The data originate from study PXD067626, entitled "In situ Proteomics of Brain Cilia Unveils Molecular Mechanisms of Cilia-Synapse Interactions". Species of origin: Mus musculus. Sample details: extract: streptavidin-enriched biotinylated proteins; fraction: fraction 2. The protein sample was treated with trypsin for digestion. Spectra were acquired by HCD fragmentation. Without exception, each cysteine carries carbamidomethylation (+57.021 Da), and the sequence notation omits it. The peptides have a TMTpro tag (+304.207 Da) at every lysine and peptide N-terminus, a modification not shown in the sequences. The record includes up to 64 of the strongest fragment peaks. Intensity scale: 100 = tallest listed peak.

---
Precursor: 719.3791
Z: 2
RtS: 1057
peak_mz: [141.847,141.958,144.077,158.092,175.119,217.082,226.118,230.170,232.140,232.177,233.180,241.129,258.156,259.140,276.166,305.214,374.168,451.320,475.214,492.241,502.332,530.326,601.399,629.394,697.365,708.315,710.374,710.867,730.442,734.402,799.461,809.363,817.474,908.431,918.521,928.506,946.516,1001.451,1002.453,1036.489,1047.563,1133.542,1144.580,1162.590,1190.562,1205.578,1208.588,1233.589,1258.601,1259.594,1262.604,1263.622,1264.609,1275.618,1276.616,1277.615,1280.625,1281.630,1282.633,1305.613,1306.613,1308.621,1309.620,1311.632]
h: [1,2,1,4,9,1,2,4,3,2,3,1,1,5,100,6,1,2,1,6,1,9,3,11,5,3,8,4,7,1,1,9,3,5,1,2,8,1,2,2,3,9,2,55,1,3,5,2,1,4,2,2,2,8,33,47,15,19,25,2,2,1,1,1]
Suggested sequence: PQVTSETDTR
Estimated confidence: confident, 99%
Molecular formula: C53[13C]7H101N15[15N]2O23; Calculated mass: 1436.7432 Da; Share of listed intensity explained: 56%; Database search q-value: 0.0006; Residues whose order the peaks leave open: none
Fragment ions:
158.092: y(1)-NH3
175.119: y(1)
217.082: SE internal
258.156: y(2)-H2O
259.140: y(2)-NH3
276.166: y(2)
305.214: whole tag
374.168: y(3)-NH3
475.214: y(4)-NH3
492.241: y(4)
502.332: a(2)
530.326: b(2)
601.399: a(3)
629.394: b(3)
708.315: y(6)
710.374: parent-H2O++
710.867: parent-NH3++
730.442: b(4)
799.461: b(5)-H2O
809.363: y(7)
817.474: b(5)
908.431: y(8)
918.521: a(6)
928.506: b(6)-H2O
946.516: b(6)
1036.489: y(9)
1047.563: b(7)
1144.580: b(8)-H2O
1162.590: b(8)